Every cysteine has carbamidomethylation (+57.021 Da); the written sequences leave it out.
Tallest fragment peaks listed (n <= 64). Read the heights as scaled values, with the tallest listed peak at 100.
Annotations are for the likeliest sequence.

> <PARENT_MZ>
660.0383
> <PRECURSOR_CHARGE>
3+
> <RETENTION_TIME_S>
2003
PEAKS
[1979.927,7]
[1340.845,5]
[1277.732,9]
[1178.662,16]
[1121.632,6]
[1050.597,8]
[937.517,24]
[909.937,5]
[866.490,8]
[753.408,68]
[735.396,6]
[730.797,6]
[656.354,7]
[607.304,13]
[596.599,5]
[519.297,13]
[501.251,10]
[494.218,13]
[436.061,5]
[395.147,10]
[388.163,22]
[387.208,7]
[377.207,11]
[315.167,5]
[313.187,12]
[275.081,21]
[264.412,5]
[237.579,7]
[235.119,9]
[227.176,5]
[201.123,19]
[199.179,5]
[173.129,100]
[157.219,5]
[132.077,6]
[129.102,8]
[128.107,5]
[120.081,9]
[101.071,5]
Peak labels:
y1-H2O 129.102
a2 173.129
int. LL-CO 199.179
b2 201.123
int. LL 227.176
int. PH 235.119
int. NC 275.081
int. GAIA 313.187
b3 315.167
y6++ 377.207
int. CLL 387.208
int. NCL 388.163
int. PHC 395.147
int. PHCV 494.218
int. NCLL 501.251
y4 519.297
int. PHCVL 607.304
y5 656.354
y6 753.408
y7 866.490
y8 937.517
y9 1050.597
y10 1121.632
y11 1178.662
y12 1277.732
Best hit: TVNCLLVGAIAIPHCVLK, 99%
PTMs: only the fixed ones
Chemical formula: C88H152N24O23S2
Theoretical neutral mass: 1977.0904 Da
Mass error: +1.4 ppm
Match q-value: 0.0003
From protein: Polynucleotide 5'-hydroxyl-kinase NOL9 (NOL9, Q5SY16)
Residues: 634-651
Protein's organism: Homo sapiens

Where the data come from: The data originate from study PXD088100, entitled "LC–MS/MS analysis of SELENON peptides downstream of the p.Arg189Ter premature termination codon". Sampled organism(s): Homo sapiens. The sample was digested using trypsin. Mass spectrometer: Q Exactive. Fragmentation method: HCD.